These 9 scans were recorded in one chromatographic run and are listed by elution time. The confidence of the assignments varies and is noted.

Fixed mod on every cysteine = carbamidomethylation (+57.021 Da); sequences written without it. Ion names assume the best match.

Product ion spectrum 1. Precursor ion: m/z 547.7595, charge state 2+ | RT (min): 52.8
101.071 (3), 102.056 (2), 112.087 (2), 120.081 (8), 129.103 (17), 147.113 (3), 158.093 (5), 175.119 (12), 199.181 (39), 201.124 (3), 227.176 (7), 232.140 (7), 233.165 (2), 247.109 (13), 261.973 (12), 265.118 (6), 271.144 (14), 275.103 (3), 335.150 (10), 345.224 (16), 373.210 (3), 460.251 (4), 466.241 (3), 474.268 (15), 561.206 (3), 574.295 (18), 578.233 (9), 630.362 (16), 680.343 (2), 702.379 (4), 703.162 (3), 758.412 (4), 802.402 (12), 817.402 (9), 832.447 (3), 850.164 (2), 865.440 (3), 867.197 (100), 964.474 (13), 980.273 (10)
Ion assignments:
102.056  a(1)
112.087  Imm-R-NH3
158.093  y(1)-NH3
175.119  y(1)
265.118  a(2)
275.103  b(2)-H2O
345.224  y(3)
460.251  y(4)
574.295  y(5)
802.402  y(7)
Peptide call: EYDLNN[Deamidated]GLR
ID confidence: very strong, 99%
Next best: none
Molecular formula: C46H71N13O18; Theoretical neutral mass: 1093.5040 Da; Explained intensity: 19%; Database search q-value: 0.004

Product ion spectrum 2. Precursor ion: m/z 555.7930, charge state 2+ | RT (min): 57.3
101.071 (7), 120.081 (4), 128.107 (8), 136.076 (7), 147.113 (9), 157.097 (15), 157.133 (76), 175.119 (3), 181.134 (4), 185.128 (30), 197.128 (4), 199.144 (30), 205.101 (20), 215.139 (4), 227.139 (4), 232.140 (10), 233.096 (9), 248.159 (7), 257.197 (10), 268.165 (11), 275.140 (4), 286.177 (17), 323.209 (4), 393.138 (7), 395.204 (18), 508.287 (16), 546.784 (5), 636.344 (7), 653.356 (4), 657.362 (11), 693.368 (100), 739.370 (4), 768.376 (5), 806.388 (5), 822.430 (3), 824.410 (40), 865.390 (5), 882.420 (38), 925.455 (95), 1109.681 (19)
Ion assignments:
101.071  Imm-Q
136.076  Imm-Y
157.133  a(2)
175.119  y(1)
185.128  b(2)
197.128  IT-H2O internal
205.101  TM-CO internal
215.139  IT internal
232.140  y(2)
233.096  TM internal
268.165  b(3)-H2O
286.177  b(3)
395.204  y(3)
508.287  y(4)
546.784  parent-NH3²⁺
636.344  y(5)
693.368  y(6)
824.410  y(7)
925.455  y(8)
Peptide call: AITMGQLYGR via the M+1 peak
ID confidence: very strong, 99%
Next best: none
Molecular formula: C48H80N14O14S; Theoretical neutral mass: 1108.5699 Da; Explained intensity: 71%; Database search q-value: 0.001

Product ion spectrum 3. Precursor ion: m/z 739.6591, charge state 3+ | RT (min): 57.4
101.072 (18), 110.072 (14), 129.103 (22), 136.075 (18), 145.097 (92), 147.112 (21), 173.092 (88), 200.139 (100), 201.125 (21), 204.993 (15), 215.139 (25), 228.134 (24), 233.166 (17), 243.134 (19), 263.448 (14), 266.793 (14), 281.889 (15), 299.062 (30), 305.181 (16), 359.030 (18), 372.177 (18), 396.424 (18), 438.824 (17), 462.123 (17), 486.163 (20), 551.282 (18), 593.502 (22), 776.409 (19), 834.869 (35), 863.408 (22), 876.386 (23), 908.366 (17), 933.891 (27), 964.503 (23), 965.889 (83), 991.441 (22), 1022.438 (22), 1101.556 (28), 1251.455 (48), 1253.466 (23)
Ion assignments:
101.072  Imm-Q
110.072  Imm-H
129.103  y(1)-H2O
145.097  a(2)
147.112  y(1)
173.092  b(2)
200.139  y(2)-H2O
201.125  y(2)-NH3
215.139  EL-CO internal
243.134  EL internal
305.181  y(3)
551.282  y(10)²⁺
776.409  y(7)
834.869  y(14)²⁺
964.503  y(9)
965.889  y(16)²⁺
1022.438  y(17)²⁺
1101.556  y(10)
Peptide call: TAIDM[Oxidation]CMEFHTSTQELSAK via the M+1 peak
ID confidence: strong, 85%
Next best: TAIDMCM[Oxidation]EFHTSTQELSAK via the M+1 peak (very weak, 5%)
Molecular formula: C91H146N24O34S3; Theoretical neutral mass: 2214.9595 Da; Explained intensity: 59%; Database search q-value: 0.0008

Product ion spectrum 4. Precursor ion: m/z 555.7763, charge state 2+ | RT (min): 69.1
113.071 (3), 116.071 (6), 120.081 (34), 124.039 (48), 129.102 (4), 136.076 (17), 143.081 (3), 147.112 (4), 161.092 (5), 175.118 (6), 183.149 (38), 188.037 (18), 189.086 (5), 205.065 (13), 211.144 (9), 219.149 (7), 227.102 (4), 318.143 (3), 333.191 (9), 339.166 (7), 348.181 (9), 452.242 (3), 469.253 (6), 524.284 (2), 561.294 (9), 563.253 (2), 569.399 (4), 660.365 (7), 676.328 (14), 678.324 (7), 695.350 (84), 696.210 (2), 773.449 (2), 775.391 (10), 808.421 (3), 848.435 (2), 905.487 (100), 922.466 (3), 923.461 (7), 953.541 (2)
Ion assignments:
120.081  Imm-F
175.118  y(1)
183.149  PI-CO internal
205.065  b(2)
211.144  PI internal
227.102  PE internal
348.181  y(5)²⁺
469.253  y(3)
678.324  y(5)-NH3
695.350  y(5)
808.421  y(6)
905.487  y(7)
Peptide call: GM[Oxidation]PIPEFFR via the M+1 peak
ID confidence: very strong, 99%
Next best: none
Molecular formula: C52H76N12O13S; Theoretical neutral mass: 1108.5376 Da; Explained intensity: 60%; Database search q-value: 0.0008

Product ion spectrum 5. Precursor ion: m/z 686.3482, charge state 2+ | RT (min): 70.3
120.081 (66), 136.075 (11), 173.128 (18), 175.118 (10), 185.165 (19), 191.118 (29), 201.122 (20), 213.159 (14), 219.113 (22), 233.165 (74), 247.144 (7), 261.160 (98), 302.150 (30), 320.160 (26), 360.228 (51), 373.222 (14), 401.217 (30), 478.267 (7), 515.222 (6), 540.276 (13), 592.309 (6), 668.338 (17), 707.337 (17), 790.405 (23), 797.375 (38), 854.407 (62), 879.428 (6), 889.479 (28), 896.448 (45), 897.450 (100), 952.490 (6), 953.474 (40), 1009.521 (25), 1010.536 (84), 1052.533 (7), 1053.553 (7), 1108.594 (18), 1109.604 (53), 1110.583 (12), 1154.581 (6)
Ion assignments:
120.081  Imm-F
191.118  a(2)
219.113  b(2)
302.150  b(3)-H2O
320.160  b(3)
401.217  b(4)-H2O
478.267  y(4)
592.309  y(5)
707.337  y(6)
790.405  y(7)-CH4SO
854.407  y(7)
889.479  y(8)-CH4SO
953.474  y(8)
1052.533  y(9)
Peptide call: AFTVVFN[Deamidated]NAM[Oxidation]LK
ID confidence: strong, 90%
Next best: AFTVVFNN[Deamidated]AM[Oxidation]LK (very weak, 10%)
Molecular formula: C63H98N14O18S; Theoretical neutral mass: 1370.6904 Da; Explained intensity: 34%; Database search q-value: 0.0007

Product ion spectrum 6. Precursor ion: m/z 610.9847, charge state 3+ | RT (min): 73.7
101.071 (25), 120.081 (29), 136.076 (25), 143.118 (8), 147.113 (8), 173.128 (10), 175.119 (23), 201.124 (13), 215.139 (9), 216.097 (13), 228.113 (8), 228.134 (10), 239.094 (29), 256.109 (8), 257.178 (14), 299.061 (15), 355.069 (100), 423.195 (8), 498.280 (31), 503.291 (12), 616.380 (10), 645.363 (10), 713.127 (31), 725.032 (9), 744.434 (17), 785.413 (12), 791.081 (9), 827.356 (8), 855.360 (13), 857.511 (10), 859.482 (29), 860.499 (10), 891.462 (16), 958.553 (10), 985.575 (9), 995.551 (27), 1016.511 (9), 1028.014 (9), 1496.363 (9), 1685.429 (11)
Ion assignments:
101.071  Imm-Q
175.119  y(1)
216.097  b(2)
503.291  y(4)
616.380  y(5)
744.434  y(6)
857.511  y(7)
985.575  y(8)
Peptide call: SQLEQQMQLQLQSLR via the M+1 peak
ID confidence: weak, 50%
Next best: SQLEQ[Deamidated]QMQLQLQSLR (very weak, 15%); SQLEQQ[Deamidated]MQLQLQSLR (very weak, 15%); none of these (very weak, 20%)

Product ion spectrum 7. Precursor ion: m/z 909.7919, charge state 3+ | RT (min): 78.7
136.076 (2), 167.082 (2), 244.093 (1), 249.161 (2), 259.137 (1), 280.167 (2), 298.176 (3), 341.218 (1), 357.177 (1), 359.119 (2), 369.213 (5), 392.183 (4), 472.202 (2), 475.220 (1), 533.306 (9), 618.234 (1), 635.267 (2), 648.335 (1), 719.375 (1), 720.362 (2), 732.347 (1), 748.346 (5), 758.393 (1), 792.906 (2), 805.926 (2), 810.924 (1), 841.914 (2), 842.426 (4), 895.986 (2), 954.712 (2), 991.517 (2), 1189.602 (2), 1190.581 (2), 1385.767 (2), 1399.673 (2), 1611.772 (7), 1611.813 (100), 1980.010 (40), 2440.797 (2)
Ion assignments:
136.076  Imm-Y
244.093  EN internal
249.161  a(2)
259.137  y(2)-NH3
280.167  LPS-H2O internal
298.176  LPS internal
357.177  ENL internal
359.119  DEN internal
369.213  PSLA internal
392.183  b(3)
472.202  LDEN internal
533.306  y(5)
618.234  b(5)-NH3
635.267  b(5)
648.335  y(6)
719.375  y(7)
720.362  a(6)
748.346  b(6)
841.914  y(16)²⁺
1189.602  y(11)
1399.673  y(13)-H2O
1611.813  y(15)
1980.010  y(19)
Peptide call: YLDENLPSLAPPEVYGLHAN[Deamidated]SGITR
ID confidence: strong, 90%
Next best: none
Molecular formula: C122H187N31O40; Theoretical neutral mass: 2726.3552 Da; Explained intensity: 85%; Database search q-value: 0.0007

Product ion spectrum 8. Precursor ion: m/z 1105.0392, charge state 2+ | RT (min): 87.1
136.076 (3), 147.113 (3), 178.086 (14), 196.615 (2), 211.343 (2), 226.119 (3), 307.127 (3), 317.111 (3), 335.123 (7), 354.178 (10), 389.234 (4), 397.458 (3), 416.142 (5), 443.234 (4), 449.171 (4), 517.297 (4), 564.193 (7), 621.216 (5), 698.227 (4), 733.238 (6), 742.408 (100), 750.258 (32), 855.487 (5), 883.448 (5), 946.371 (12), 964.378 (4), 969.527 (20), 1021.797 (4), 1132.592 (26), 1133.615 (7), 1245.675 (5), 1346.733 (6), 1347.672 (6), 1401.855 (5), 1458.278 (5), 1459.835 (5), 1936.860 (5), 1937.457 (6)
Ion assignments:
136.076  Imm-Y
147.113  y(1)
178.086  a(1)
226.119  PQ internal
307.127  a(2)
317.111  b(2)-H2O
335.123  b(2)
354.178  PQQ internal
389.234  y(3)
416.142  ENDG internal
449.171  b(3)
517.297  y(4)
564.193  b(4)
621.216  b(5)
733.238  b(6)-NH3
742.408  y(6)
750.258  b(6)
855.487  y(7)
946.371  b(8)-H2O
964.378  b(8)
969.527  y(8)
1132.592  y(9)
1245.675  y(10)
1346.733  y(11)
1459.835  y(12)
Peptide call: [Acetyl]-YENDGELTLYNIPQQLEK
ID confidence: strong, 85%
Next best: none of these (very weak, 15%)
Molecular formula: C98H149N23O35; Theoretical neutral mass: 2208.0586 Da; Explained intensity: 83%; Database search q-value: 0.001

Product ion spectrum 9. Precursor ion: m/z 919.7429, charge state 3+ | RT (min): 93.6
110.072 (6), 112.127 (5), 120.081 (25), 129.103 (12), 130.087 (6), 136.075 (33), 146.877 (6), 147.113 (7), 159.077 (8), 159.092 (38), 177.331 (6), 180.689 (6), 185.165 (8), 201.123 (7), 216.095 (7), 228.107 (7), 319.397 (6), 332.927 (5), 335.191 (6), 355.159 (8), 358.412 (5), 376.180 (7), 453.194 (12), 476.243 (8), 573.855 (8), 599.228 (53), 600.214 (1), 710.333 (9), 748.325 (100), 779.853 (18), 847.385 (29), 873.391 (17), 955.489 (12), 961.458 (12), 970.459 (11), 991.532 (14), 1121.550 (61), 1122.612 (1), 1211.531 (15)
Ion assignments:
120.081  Imm-F
129.103  y(1)-H2O
130.087  y(1)-NH3
136.075  Imm-Y
147.113  y(1)
159.092  Imm-W
355.159  PEQ internal
376.180  y(3)
599.228  b(5)-NH3
748.325  y(6)
779.853  y(13)²⁺
847.385  y(7)
Peptide call: AWN[Deamidated]GWYATTFPEQEDLVGEWNDK
ID confidence: weak, 50%
Next best: AWNGWYATTFPEQEDLVGEWNDK via the M+1 peak (very weak, 5%); none of these (weak, 45%)

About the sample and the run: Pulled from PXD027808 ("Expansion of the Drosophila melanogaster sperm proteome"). Species of origin: Drosophila melanogaster. Sample conditions: strain: w1118; material: sperm from seminal vesicles; time: 7 days old; medium: cornmeal medium. Digestion: trypsin. Recorded on Q Exactive.